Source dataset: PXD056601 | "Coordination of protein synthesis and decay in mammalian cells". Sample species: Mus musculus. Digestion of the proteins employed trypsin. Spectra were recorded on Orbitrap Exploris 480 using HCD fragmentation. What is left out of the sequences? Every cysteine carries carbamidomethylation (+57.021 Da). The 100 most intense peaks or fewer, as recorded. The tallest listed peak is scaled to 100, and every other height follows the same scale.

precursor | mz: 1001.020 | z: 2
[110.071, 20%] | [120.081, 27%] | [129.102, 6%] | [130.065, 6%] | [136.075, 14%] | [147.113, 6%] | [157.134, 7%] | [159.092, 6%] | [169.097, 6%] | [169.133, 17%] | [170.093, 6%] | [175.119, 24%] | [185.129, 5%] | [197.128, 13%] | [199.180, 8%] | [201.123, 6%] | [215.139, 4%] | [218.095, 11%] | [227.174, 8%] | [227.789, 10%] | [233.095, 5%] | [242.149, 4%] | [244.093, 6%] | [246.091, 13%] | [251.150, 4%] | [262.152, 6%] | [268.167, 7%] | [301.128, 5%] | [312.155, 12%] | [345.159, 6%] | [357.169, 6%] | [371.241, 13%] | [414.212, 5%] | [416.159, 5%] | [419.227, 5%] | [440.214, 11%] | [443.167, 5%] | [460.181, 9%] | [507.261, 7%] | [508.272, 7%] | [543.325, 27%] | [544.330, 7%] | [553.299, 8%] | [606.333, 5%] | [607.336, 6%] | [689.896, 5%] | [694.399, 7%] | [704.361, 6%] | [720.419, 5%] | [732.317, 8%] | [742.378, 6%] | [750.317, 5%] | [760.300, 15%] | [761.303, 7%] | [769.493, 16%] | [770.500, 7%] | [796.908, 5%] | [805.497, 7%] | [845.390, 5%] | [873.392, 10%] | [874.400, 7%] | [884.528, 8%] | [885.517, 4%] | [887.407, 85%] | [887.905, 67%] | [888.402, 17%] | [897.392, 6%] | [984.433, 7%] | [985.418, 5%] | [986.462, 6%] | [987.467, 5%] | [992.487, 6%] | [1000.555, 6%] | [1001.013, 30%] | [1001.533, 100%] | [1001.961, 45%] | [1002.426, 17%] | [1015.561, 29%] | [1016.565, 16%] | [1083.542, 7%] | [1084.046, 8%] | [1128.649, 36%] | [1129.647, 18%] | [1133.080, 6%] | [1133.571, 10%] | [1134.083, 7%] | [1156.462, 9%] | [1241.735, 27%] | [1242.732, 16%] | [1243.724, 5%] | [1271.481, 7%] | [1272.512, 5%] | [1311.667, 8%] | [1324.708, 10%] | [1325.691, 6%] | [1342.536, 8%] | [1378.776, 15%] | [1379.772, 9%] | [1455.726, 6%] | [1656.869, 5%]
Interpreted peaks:
y1	175.12
y2	262.15
y5	543.33
y7	769.49
y8	884.53
y9	1015.56
y10	1128.65
y11	1241.74
y12	1378.78
y12++	689.90
y14	1656.87
b2	246.09
b3	345.16
b4	460.18
b6	760.30
b7	873.39
b8	986.46
b4-NH3	443.17
a2	218.10
a6	732.32
precursor-NH3++	992.49
precursor++	1001.01
int(YHL)	414.21
int(DYH)	416.16
immonium H	110.07
immonium Y	136.08
y5 isotope	544.33
b6 isotope	761.30
y7 isotope	770.50
b7 isotope	874.40
b8 isotope	987.47
y9 isotope	1016.57
y10 isotope	1129.65
y11 isotope	1242.73
y12 isotope	1379.77
Peptide call: NMVDYHLIMDLIPAISR
Assignment confidence: 99%
Calculated monoisotopic mass: 2000.0223 Da
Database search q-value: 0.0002
Protein: RNA cytidine acetyltransferase (Nat10, Q8K224)
Order taken from the database: N1-M2, P13-I15
Likely interfering peptide: LLASEIYDILQSSNLADGDSFNEMNSR, 3+, precursor 1001.46. Ions: b2 227.17, y6 750.32, y7 897.39, y10 1156.46, y12 1342.54